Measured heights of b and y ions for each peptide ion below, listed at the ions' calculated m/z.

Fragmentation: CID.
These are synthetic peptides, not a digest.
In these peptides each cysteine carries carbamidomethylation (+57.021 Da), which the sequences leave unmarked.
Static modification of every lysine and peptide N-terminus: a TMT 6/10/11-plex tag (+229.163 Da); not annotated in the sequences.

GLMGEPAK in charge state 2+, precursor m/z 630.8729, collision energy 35
#1 (287.192,0.16) b_1+
#2 (337.208,0.01) y_4++
#3 (376.276,0.89) y_1+
#4 (400.276,0.30) b_2+
#5 (431.239,0.03) y_6++
#6 (447.313,0.03) y_2+
#7 (487.781,0.08) y_7++
#8 (531.316,0.23) b_3+
#9 (544.366,1.00) y_3+
#10 (588.338,0.30) b_4+
#11 (673.408,0.07) y_4+
#12 (717.380,0.67) b_5+
#13 (730.430,0.30) y_5+
#14 (814.433,0.05) b_6+
#15 (861.470,0.30) y_6+
#16 (885.470,0.32) b_7+
#17 (974.554,0.09) y_7+

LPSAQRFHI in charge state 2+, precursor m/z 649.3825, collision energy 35
#1 (269.161,0.02) y_2+
#2 (343.254,0.36) b_1+
#3 (386.217,0.01) y_6++
#4 (416.229,0.01) y_3+
#5 (441.772,0.09) b_6++
#6 (478.259,0.04) y_8++
#7 (515.306,0.05) b_7++
#8 (527.339,0.01) b_3+
#9 (572.330,0.01) y_4+
#10 (583.835,0.50) b_8++
#11 (598.376,0.02) b_4+
#12 (700.389,0.02) y_5+
#13 (726.435,0.03) b_5+
#14 (771.426,0.02) y_6+
#15 (858.458,0.02) y_7+
#16 (882.536,0.02) b_6+
#17 (955.511,1.00) y_8+
#18 (1029.604,0.02) b_7+

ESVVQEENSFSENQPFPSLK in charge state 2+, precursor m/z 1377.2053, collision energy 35
#1 (446.245,0.10) b_2+
#2 (489.360,0.07) y_2+
#3 (545.313,0.13) b_3+
#4 (576.392,0.06) y_3+
#5 (644.382,0.21) b_4+
#6 (673.445,0.91) y_4+
#7 (761.909,0.01) y_11++
#8 (772.440,0.20) b_5+
#9 (820.513,0.08) y_5+
#10 (901.483,0.23) b_6+
#11 (917.566,1.00) y_6+
#12 (1030.525,0.27) b_7+
#13 (1045.624,0.03) y_7+
#14 (1144.568,0.22) b_8+
#15 (1159.667,0.23) y_8+
#16 (1231.600,0.15) b_9+
#17 (1288.710,0.11) y_9+
#18 (1378.669,0.05) b_10+
#19 (1465.701,0.09) b_11+
#20 (1522.810,0.10) y_11+
#21 (1594.743,0.14) b_12+
#22 (1609.842,0.10) y_12+
#23 (1708.786,0.15) b_13+
#24 (1723.885,0.09) y_13+
#25 (1836.845,0.46) b_14+
#26 (1852.928,0.07) y_14+
#27 (1933.898,0.03) b_15+
#28 (1981.970,0.07) y_15+

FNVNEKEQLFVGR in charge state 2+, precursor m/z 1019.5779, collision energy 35
#1 (331.209,0.04) y_3+
#2 (377.239,0.18) b_1+
#3 (478.277,0.18) y_4+
#4 (491.282,0.30) b_2+
#5 (590.350,0.21) b_3+
#6 (591.361,0.16) y_5+
#7 (603.364,0.26) y_8++
#8 (660.372,0.08) b_7++
#9 (667.885,0.05) y_9++
#10 (704.393,0.26) b_4+
#11 (719.420,0.52) y_6+
#12 (724.401,0.37) b_8++
#13 (774.441,0.05) y_11++
#14 (780.943,0.59) b_9++
#15 (831.462,0.38) y_12++
#16 (833.435,0.53) b_5+
#17 (848.462,0.21) y_7+
#18 (854.477,1.00) b_10++
#19 (904.011,0.75) b_11++
#20 (932.522,0.41) b_12++
#21 (1190.693,0.26) b_6+
#22 (1205.720,0.72) y_8+
#23 (1319.736,0.55) b_7+
#24 (1334.763,0.17) y_9+
#25 (1447.795,0.24) b_8+
#26 (1448.806,0.55) y_10+
#27 (1547.874,0.21) y_11+
#28 (1560.879,0.16) b_9+
#29 (1661.917,0.27) y_12+
#30 (1707.947,0.19) b_10+
#31 (1807.015,0.10) b_11+
#32 (1864.037,0.25) b_12+

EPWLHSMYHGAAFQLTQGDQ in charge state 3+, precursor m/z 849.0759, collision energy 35
#1 (262.103,0.01) y_2+
#2 (319.125,0.03) y_3+
#3 (359.213,0.02) b_1+
#4 (447.183,0.10) y_4+
#5 (456.266,0.07) b_2+
#6 (490.264,0.03) b_6++
#7 (548.231,0.13) y_5+
#8 (555.784,0.02) b_7++
#9 (636.802,0.01) y_12++
#10 (637.315,0.04) b_8++
#11 (642.345,0.23) b_3+
#12 (661.315,0.10) y_6+
#13 (705.845,0.16) b_9++
#14 (734.356,0.11) b_10++
#15 (755.429,0.11) b_4+
#16 (769.874,0.28) b_11++
#17 (783.854,0.06) y_14++
#18 (789.374,0.08) y_7+
#19 (805.393,0.39) b_12++
#20 (827.370,0.39) y_15++
#21 (878.927,0.44) b_13++
#22 (892.488,0.05) b_5+
#23 (895.899,0.04) y_16++
#24 (936.442,0.11) y_8+
#25 (942.956,0.80) b_14++
#26 (952.441,0.01) y_17++
#27 (979.520,0.06) b_6+
#28 (999.498,1.00) b_15++
#29 (1007.479,0.05) y_9+
#30 (1045.481,0.03) y_18++
#31 (1050.022,0.34) b_16++
#32 (1078.516,0.17) y_10+
#33 (1094.007,0.05) y_19++
#34 (1110.560,0.03) b_7+
#35 (1114.051,0.24) b_17++
#36 (1135.538,0.06) y_11+
#37 (1142.562,0.18) b_18++
#38 (1200.076,0.50) b_19++
#39 (1272.597,0.02) y_12+
#40 (1273.624,0.03) b_8+
#41 (1410.683,0.02) b_9+
#42 (1467.704,0.01) b_10+
#43 (1538.741,0.02) b_11+

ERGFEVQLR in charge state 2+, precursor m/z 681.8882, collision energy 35
#1 (288.203,0.08) y_2+
#2 (322.690,0.01) y_5++
#3 (359.213,0.14) b_1+
#4 (360.206,0.03) b_4++
#5 (416.262,0.05) y_3+
#6 (424.735,0.06) y_7++
#7 (474.261,0.09) b_6++
#8 (502.785,0.45) y_8++
#9 (515.314,0.86) b_2+
#10 (538.290,0.50) b_7++
#11 (572.335,0.08) b_3+
#12 (594.832,0.31) b_8++
#13 (644.373,0.16) y_5+
#14 (719.404,0.08) b_4+
#15 (791.441,0.07) y_6+
#16 (848.446,1.00) b_5+
#17 (947.515,0.10) b_6+
#18 (1004.564,0.09) y_8+
#19 (1075.573,0.20) b_7+
#20 (1188.657,0.36) b_8+

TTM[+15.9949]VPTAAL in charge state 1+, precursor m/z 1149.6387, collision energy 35
#1 (331.218,0.02) b_1+
#2 (432.266,0.14) b_2+
#3 (472.277,0.07) y_5+
#4 (571.345,0.02) y_6+
#5 (579.301,0.42) b_3+
#6 (678.369,1.00) b_4+
#7 (775.422,0.03) b_5+
#8 (819.428,0.02) y_8+
#9 (876.470,0.15) b_6+
#10 (947.507,0.69) b_7+
#11 (1018.544,0.98) b_8+

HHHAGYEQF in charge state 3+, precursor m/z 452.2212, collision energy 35
#1 (166.086,0.10) y_1+
#2 (294.145,0.01) y_2+
#3 (385.206,0.01) b_5++
#4 (466.738,0.04) b_6++
#5 (531.259,0.18) b_7++
#6 (586.251,0.03) y_4+
#7 (595.289,1.00) b_8++

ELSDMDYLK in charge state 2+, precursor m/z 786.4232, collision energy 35
#1 (359.213,0.19) b_1+
#2 (376.276,0.23) y_1+
#3 (472.297,0.13) b_2+
#4 (489.360,0.11) y_2+
#5 (559.329,0.07) b_3+
#6 (652.423,1.00) y_3+
#7 (674.356,0.78) b_4+
#8 (767.450,0.12) y_4+
#9 (805.396,0.07) b_5+
#10 (898.491,0.66) y_5+
#11 (920.423,0.99) b_6+
#12 (1013.518,0.12) y_6+
#13 (1083.487,0.16) b_7+
#14 (1100.550,0.24) y_7+
#15 (1196.571,0.21) b_8+
#16 (1213.634,0.24) y_8+

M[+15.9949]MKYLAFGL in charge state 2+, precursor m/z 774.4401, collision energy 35
#1 (336.192,0.03) y_3+
#2 (377.206,0.01) b_1+
#3 (508.246,0.03) b_2+
#4 (514.787,0.20) b_4++
#5 (520.313,0.01) y_5+
#6 (571.329,0.69) b_5++
#7 (586.341,0.03) y_8++
#8 (606.848,1.00) b_6++
#9 (680.382,0.90) b_7++
#10 (683.376,0.03) y_6+
#11 (708.893,0.61) b_8++
#12 (865.504,0.03) b_3+
#13 (1028.567,0.04) b_4+
#14 (1040.634,0.05) y_7+
#15 (1141.651,0.06) b_5+
#16 (1171.675,0.04) y_8+
#17 (1212.688,0.05) b_6+

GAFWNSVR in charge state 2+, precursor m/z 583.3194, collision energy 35
#1 (175.119,0.36) y_1+
#2 (238.135,0.02) y_4++
#3 (274.187,0.16) y_2+
#4 (287.192,0.28) b_1+
#5 (331.174,0.04) y_5++
#6 (358.229,0.43) b_2+
#7 (361.219,0.14) y_3+
#8 (440.227,0.03) y_7++
#9 (475.262,0.15) y_4+
#10 (505.297,1.00) b_3+
#11 (661.342,0.26) y_5+
#12 (691.377,0.71) b_4+
#13 (805.419,0.81) b_5+
#14 (808.410,0.42) y_6+
#15 (879.447,0.23) y_7+
#16 (892.451,0.98) b_6+
#17 (991.520,0.93) b_7+